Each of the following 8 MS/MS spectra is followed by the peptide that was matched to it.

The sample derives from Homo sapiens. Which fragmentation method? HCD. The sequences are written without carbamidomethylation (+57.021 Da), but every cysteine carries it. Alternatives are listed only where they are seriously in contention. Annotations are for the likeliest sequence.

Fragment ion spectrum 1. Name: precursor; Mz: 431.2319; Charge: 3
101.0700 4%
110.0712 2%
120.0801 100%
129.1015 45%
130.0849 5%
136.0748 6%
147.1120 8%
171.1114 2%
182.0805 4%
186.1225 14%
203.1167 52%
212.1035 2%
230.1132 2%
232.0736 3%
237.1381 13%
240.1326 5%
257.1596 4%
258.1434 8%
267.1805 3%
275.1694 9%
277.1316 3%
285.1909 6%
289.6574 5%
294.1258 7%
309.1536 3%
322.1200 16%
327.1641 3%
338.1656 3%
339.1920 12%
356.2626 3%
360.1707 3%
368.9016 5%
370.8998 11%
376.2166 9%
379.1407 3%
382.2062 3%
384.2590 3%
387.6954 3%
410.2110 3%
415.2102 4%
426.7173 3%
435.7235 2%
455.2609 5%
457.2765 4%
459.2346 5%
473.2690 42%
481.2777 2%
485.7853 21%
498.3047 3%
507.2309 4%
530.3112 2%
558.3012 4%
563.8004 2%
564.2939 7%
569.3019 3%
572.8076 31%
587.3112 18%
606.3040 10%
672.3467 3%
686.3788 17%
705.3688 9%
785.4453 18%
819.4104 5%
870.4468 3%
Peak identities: y1 (147.11) | y2 (275.17) | y3 (376.22) | y4 (473.27) | y4^2+ (237.14) | y5 (587.31) | y6 (686.38) | y7 (785.45) | y8^2+ (457.28) | y9^2+ (485.79) | b2 (322.12) | b3 (379.14) | b4 (507.23) | b5 (606.30) | b6 (705.37) | b7 (819.41) | b7^2+ (410.21) | y1-H2O (129.10) | y1-NH3 (130.08) | y2-H2O (257.16) | y2-NH3 (258.14) | y4-H2O (455.26) | y5-H2O (569.30) | a2 (294.13) | int. GK (186.12) | int. NP (212.10) | int. TQ (230.11) | int. GKV (285.19) | int. PTQ-H2O (309.15) | int. PTQ (327.16) | int. GKVV (384.26) | Q immonium (101.07) | F immonium (120.08)
Candidate: (+43.01)-FMGKVVNPTQK
P(correct): 0.99
Could also be: n/a
Elemental formula: C57H94N16O16S | Monoisotopic mass: 1290.6754 Da | Bonds covered: 9 of 10

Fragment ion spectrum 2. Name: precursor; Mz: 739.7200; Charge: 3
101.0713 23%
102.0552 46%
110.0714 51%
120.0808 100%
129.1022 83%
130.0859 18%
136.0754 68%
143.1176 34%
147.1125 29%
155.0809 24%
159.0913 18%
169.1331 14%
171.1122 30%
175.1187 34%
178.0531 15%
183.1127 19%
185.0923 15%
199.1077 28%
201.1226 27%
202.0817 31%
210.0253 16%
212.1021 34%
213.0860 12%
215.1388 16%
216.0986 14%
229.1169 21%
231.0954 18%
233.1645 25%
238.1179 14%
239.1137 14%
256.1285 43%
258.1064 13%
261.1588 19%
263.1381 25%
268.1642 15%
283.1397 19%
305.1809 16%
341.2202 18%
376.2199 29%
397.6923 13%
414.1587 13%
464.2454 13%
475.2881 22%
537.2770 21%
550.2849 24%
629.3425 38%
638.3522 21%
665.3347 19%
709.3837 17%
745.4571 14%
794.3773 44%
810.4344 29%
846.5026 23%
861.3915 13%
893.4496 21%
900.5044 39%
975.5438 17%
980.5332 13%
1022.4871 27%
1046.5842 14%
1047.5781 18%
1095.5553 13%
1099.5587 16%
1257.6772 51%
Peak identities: y1 (175.12) | y6 (745.46) | y7 (846.50) | y8 (975.54) | y9 (1046.58) | y11 (1257.68) | y11^2+ (629.34) | b2 (199.11) | b3 (256.13) | b8 (861.39) | b3-H2O (238.12) | a2 (171.11) | int. PGI (268.16) | int. PNA (283.14) | E immonium (102.06) | F immonium (120.08)
Candidate: TPGIFDTEVPNAETSKEIIR
P(correct): 0.90
Could also be: n/a
Elemental formula: C97H157N25O34 | Monoisotopic mass: 2216.1325 Da | Bonds covered: 9 of 19
Apparently also in the isolation window: HTLGQQEVEVDGLTAYVAGTK, 3+, precursor 739.38. Ions: y1 (147.11) | b2 (239.11) | y3 (305.18) | y4 (376.22) | y5 (475.29) | b5 (537.28) | y6 (638.35) | b6 (665.33) | y7 (709.38) | b7 (794.38) | y8 (810.43) | b8 (893.45) | y10 (980.53) | b9 (1022.49)

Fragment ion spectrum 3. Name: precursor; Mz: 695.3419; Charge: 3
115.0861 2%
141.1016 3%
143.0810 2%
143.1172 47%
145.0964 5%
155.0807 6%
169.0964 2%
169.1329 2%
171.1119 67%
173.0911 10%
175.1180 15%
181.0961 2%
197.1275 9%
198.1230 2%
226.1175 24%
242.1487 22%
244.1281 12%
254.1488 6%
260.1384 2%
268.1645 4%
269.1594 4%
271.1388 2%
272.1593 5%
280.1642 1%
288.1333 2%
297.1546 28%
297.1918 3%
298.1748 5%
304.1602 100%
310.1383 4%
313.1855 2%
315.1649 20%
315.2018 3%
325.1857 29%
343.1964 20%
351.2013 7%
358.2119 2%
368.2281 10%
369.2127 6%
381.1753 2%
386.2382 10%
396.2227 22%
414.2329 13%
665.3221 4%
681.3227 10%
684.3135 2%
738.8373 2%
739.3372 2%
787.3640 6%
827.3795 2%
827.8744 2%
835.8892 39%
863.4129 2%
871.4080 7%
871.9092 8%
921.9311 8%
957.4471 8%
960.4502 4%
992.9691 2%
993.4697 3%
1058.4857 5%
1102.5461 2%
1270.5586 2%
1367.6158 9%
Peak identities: y1 (175.12) | y2 (304.16) | y5 (665.32) | y11^2+ (681.32) | y12^2+ (738.84) | y13^2+ (787.36) | y14^2+ (835.89) | y15^2+ (871.41) | y16^2+ (921.93) | y17^2+ (957.45) | y18^2+ (992.97) | b2 (171.11) | b3 (242.15) | b4 (343.20) | b5 (414.23) | y14-NH3^2+ (827.38) | b4-H2O (325.19) | b5-H2O (396.22) | a2 (143.12) | a4 (315.20) | a5 (386.24) | int. AA-CO (115.09) | int. AP-CO (141.10) | int. AA (143.08) | int. AT-CO (145.10) | int. AT-H2O (155.08) | int. AP (169.10) | int. AT (173.09) | int. AAT-H2O (226.12) | int. AAT (244.13) | int. PPD (310.14) | int. AATA (315.16) | int. APPD (381.18) | y12^2+ 13C (739.34) | y14-NH3^2+ 13C (827.87) | y15^2+ 13C (871.91) | y18^2+ 13C (993.47)
Candidate: VAATAPPDAPNREEVFDER
P(correct): 0.99
Could also be: n/a
Elemental formula: C89H138N26O32 | Monoisotopic mass: 2082.9970 Da | Bonds covered: 11 of 18

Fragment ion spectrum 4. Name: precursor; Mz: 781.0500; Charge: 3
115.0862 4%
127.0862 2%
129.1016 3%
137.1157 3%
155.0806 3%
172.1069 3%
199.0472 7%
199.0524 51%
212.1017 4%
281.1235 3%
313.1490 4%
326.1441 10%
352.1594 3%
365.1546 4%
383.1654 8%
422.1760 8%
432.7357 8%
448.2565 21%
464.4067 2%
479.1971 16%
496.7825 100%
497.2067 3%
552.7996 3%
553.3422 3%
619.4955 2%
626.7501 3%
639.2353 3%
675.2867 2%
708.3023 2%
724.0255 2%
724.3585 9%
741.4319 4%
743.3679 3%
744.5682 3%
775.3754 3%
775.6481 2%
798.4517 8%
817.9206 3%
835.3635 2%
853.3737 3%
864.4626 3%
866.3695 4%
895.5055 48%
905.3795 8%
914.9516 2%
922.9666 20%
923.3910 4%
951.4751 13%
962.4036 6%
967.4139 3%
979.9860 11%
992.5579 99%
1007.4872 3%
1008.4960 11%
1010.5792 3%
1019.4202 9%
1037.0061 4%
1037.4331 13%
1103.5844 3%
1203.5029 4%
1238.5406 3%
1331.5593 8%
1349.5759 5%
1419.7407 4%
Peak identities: y8 (741.43) | y9 (798.45) | y10 (895.51) | y10^2+ (448.26) | y11 (992.56) | y11^2+ (496.78) | y22^2+ (922.97) | y23^2+ (951.48) | y24^2+ (979.99) | y25^2+ (1008.50) | y26^2+ (1037.01) | y27^3+ (724.03) | b5 (326.14) | b6 (383.17) | b8 (497.21) | b11 (708.30) | b14 (923.39) | b16 (1037.43) | b19 (1349.58) | y1-H2O (129.10) | y5-NH3 (553.34) | y12-NH3 (1103.58) | b6-H2O (365.15) | b7-H2O (422.18) | b8-H2O (479.20) | b14-H2O (905.38) | b15-H2O (962.40) | b16-H2O (1019.42) | b18-H2O (1203.50) | b19-H2O (1331.56) | p-NH3^3+ (775.38) | int. GP-CO (127.09) | int. GP (155.08) | int. GGP (212.10) | int. PSQ (313.15)
Candidate: GGGPGGGGPGGGSAGGPSQPPGGGGPGIRK
P(correct): 0.90
Could also be: n/a
Elemental formula: C96H153N35O34 | Monoisotopic mass: 2340.1319 Da | Bonds covered: 13 of 29

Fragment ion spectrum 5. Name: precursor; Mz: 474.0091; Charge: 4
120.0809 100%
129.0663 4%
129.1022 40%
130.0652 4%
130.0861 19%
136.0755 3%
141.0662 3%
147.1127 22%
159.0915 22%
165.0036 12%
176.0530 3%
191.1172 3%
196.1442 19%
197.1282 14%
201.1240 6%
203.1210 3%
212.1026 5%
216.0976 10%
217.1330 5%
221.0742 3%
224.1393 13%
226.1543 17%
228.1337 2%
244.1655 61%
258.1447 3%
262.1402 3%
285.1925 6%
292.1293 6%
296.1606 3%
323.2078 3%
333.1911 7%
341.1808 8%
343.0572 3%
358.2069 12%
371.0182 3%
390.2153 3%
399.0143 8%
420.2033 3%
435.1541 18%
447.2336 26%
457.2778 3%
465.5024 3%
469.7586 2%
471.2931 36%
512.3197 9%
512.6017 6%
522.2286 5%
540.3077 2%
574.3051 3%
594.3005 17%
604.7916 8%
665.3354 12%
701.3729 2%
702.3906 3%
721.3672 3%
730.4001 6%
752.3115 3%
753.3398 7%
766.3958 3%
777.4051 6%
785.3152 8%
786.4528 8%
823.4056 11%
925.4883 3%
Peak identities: y1 (147.11) | y2 (333.19) | y3 (390.22) | y4 (447.23) | y5 (594.30) | y6 (665.34) | y7 (766.40) | y8 (823.41) | y1-H2O (129.10) | y1-NH3 (130.09) | b2-H2O (224.14) | b3-H2O (323.21) | b8-NH3 (925.49) | int. VTG (258.14) | int. KGTA (358.21) | F immonium (120.08) | W immonium (159.09)
Candidate: QLVTGRTWKGTAFGGWK
P(correct): 0.99
Could also be: n/a
Elemental formula: C88H133N25O22 | Monoisotopic mass: 1892.0057 Da | Bonds covered: 8 of 16

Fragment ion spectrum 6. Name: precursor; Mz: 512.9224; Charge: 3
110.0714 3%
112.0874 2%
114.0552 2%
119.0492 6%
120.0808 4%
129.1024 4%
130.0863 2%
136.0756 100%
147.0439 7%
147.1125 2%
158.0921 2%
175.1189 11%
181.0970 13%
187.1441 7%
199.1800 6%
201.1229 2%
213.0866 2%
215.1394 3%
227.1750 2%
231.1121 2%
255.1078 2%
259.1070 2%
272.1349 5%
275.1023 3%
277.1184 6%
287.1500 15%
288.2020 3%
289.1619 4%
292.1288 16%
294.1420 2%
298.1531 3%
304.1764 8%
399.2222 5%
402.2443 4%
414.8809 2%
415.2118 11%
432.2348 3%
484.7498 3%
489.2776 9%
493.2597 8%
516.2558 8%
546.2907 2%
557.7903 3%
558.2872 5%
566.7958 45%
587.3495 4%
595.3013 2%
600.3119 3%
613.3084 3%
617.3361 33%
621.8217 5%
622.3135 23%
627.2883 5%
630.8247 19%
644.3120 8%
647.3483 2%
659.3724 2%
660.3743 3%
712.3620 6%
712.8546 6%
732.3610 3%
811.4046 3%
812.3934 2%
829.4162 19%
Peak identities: y1 (175.12) | y2 (289.16) | y3 (402.24) | y4 (489.28) | y6 (617.34) | y7 (732.36) | y8 (829.42) | y8^2+ (415.21) | y9^2+ (493.26) | y10^2+ (566.80) | y11^2+ (630.82) | y12^2+ (712.36) | b1 (114.06) | b2 (277.12) | y1-NH3 (158.09) | y2-NH3 (272.13) | y6-NH3 (600.31) | y8-H2O (811.40) | y8-NH3 (812.39) | y9-NH3^2+ (484.75) | y10-H2O^2+ (557.79) | y10-NH3^2+ (558.29) | y11-H2O^2+ (621.82) | y11-NH3^2+ (622.31) | b2-H2O (259.11) | int. SL (201.12) | int. PD (213.09) | int. YQ (292.13) | int. FR (304.18) | int. QFR (432.23) | int. FRPD (516.26) | int. YQFR (595.30) | R-NH3 immonium (112.09) | F immonium (120.08) | Y immonium (136.08)
Candidate: (+42.01)-AYQFRPDGASLNR
P(correct): 0.99
Could also be: n/a
Elemental formula: C67H101N21O21 | Monoisotopic mass: 1535.7481 Da | Bonds covered: 11 of 12

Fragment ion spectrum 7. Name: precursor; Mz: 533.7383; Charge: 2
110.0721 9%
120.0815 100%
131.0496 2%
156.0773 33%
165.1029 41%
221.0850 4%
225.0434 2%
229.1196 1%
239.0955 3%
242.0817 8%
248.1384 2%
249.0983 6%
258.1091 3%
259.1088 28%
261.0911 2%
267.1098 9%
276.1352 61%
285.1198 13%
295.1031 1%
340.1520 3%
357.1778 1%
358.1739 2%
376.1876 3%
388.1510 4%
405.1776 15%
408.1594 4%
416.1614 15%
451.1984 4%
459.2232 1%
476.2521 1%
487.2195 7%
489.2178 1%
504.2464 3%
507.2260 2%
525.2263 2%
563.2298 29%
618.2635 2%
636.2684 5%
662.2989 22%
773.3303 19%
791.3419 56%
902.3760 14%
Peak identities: y1 (156.08) | y2 (285.12) | y3 (416.16) | y4 (563.23) | y5 (662.30) | y6 (791.34) | b2 (276.14) | b3 (405.18) | b4 (504.25) | y2-H2O (267.11) | y6-H2O (773.33) | y7-NH3 (902.38) | y7-H2O^2+ (451.20) | b2-NH3 (259.11) | b3-NH3 (388.15) | b4-NH3 (487.22) | a2 (248.14) | a4 (476.25) | p-NH3^2+ (525.23) | int. EV (229.12) | int. QE (258.11) | int. ME (261.09) | int. QEV (357.18) | int. EVF (376.19) | int. FME (408.16) | int. EVFM (507.23) | H immonium (110.07) | F immonium (120.08)
Candidate: FQEVFMEH
P(correct): 0.99
Could also be: n/a
Elemental formula: C49H67N11O14S | Monoisotopic mass: 1065.4590 Da | Bonds covered: 6 of 7

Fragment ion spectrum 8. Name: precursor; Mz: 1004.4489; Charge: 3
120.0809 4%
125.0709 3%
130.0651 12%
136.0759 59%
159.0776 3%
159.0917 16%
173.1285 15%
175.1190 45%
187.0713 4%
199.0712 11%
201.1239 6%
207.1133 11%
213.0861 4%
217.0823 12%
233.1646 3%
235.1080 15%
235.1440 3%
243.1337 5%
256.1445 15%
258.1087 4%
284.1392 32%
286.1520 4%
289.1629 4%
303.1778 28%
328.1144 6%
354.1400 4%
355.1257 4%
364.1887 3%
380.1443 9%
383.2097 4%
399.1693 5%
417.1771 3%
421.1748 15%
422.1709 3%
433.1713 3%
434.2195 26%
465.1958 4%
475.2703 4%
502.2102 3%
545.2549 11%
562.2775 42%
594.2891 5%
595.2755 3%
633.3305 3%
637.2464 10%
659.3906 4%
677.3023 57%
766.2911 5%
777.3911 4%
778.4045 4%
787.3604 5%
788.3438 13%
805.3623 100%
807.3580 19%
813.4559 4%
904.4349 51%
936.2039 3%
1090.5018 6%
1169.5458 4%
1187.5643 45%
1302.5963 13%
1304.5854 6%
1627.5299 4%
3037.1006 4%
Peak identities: y1 (175.12) | y2 (303.18) | y3 (434.22) | y4 (562.28) | y5 (677.30) | y6 (805.36) | y7 (904.43) | y8 (1090.50) | y9 (1187.56) | y9^2+ (594.29) | y10 (1302.60) | y2-NH3 (286.15) | y4-NH3 (545.25) | y6-H2O (787.36) | y6-NH3 (788.34) | y9-H2O (1169.55) | int. AD-CO (159.08) | int. SL-CO (173.13) | int. AD (187.07) | int. ES-H2O (199.07) | int. SL (201.12) | int. YA-CO (207.11) | int. DP (213.09) | int. ES (217.08) | int. YA (235.11) | int. LE (243.13) | int. PW-CO (256.14) | int. AAD (258.11) | int. PW (284.14) | int. SEY (380.14) | int. PWV (383.21) | int. DPW (399.17) | int. YAAD (421.17) | Y immonium (136.08) | W immonium (159.09)
Candidate: (+42.01)-AANCWTSLLESEYAADPWVQDQMQR
P(correct): 0.90
Could also be: n/a
Elemental formula: C130H191N35O44S2 | Monoisotopic mass: 3010.3226 Da | Bonds covered: 10 of 24